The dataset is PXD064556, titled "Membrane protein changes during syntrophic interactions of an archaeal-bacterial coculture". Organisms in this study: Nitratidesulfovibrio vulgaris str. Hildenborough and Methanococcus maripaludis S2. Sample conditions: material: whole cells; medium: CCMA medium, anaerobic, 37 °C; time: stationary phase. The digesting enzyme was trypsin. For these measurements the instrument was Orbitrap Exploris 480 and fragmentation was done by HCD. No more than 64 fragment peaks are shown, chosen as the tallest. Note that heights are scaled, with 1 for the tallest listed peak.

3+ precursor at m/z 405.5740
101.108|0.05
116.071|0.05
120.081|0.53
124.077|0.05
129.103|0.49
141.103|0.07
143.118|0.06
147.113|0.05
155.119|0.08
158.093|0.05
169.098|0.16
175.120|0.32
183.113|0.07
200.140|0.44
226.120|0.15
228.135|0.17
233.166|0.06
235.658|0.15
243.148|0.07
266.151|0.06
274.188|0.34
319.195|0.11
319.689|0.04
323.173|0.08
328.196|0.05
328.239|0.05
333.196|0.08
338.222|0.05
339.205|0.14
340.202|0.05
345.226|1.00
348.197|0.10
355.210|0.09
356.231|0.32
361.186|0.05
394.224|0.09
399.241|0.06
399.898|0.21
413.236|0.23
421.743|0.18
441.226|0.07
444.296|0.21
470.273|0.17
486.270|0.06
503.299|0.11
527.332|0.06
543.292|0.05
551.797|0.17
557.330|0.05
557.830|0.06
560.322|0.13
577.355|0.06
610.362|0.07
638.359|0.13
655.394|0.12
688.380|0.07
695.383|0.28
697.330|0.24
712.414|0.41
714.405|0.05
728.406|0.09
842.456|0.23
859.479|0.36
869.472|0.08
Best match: KNIFGQT(-h2o)VAVR
Conf.: 0.90
Modifications: dehydration on T7 | Molecular formula: C55H91N17O14 | Theoretical neutral mass: 1213.6931 Da | Intensity explained: 67% | Bond coverage: 9 of 10 | Organism: Nitratidesulfovibrio vulgaris | Order taken from the database: K1-N2
Peaks accounted for:
101.108|0.05 a1
116.071|0.05 ?
120.081|0.53 F immonium
124.077|0.05 ?
129.103|0.49 ?
141.103|0.07 ?
143.118|0.06 ?
147.113|0.05 ?
155.119|0.08 int T(-h2o)V-CO
158.093|0.05 y1-NH3
169.098|0.16 ?
175.120|0.32 y1
183.113|0.07 int T(-h2o)V
200.140|0.44 int NI-CO
226.120|0.15 b2-NH3
228.135|0.17 int NI
233.166|0.06 ?
235.658|0.15 ?
243.148|0.07 b2
266.151|0.06 ?
274.188|0.34 y2
319.195|0.11 y6-H2O++
319.689|0.04 y6-NH3++
323.173|0.08 ?
328.196|0.05 y6++
328.239|0.05 a3
333.196|0.08 ?
338.222|0.05 b3-H2O
339.205|0.14 b3-NH3
340.202|0.05 ?
345.226|1.00 y3
348.197|0.10 y7-NH3++
355.210|0.09 ?
356.231|0.32 b3
361.186|0.05 ?
394.224|0.09 ?
399.241|0.06 ?
399.898|0.21 parent-NH3+++
413.236|0.23 ?
421.743|0.18 ?
441.226|0.07 ?
444.296|0.21 y4
470.273|0.17 ?
486.270|0.06 b4-NH3
503.299|0.11 b4
527.332|0.06 y5
543.292|0.05 b5-NH3
551.797|0.17 ?
557.330|0.05 ?
557.830|0.06 ?
560.322|0.13 b5
577.355|0.06 ?
610.362|0.07 ?
638.359|0.13 y6-NH3
655.394|0.12 y6
688.380|0.07 b6
695.383|0.28 y7-NH3
697.330|0.24 ?
712.414|0.41 y7
714.405|0.05 ?
728.406|0.09 ?
842.456|0.23 y8-NH3
859.479|0.36 y8
869.472|0.08 ?